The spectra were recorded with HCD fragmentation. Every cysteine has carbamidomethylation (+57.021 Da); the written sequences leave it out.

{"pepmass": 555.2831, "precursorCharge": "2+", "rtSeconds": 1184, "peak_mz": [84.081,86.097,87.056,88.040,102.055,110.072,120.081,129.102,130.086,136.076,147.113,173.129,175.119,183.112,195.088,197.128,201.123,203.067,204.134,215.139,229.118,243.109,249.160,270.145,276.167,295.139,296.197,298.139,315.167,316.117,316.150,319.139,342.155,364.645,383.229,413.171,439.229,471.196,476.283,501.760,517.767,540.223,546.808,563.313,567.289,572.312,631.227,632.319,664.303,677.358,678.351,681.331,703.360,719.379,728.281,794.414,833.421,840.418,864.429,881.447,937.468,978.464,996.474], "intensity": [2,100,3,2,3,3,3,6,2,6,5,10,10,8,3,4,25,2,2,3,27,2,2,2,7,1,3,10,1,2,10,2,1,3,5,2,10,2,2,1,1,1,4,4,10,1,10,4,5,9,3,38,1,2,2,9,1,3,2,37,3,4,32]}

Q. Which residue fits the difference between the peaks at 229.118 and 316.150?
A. The distance between the peaks is 87.032, which fits the residue mass of serine (S), 87.032.

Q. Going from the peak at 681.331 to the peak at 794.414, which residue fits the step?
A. That is a gap of 113.083, so it matches leucine or isoleucine (L/I) (residue mass 113.084).

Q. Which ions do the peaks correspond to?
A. 175.119 (y1 +R), 276.167 (y2 +T), 439.229 (y3 +Y), 567.289 (y4 +Q), 681.331 (y5 +N), 794.414 (y6 +L), 881.447 (y7 +S), 996.474 (y8 +D), 229.118 (b2 +ID), 316.150 (b3 +S), 664.303 (y5-NH3), 978.464 (y8-H2O), 298.139 (b3-H2O), 201.123 (a2), 203.067 (internal DS), 243.109 (internal NQ), 315.167 (internal SLN), 86.097 (imm L/I), 87.056 (imm N), 88.040 (imm D), 136.076 (imm Y)

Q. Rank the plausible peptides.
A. {"IDSLNQYTR": 0.99}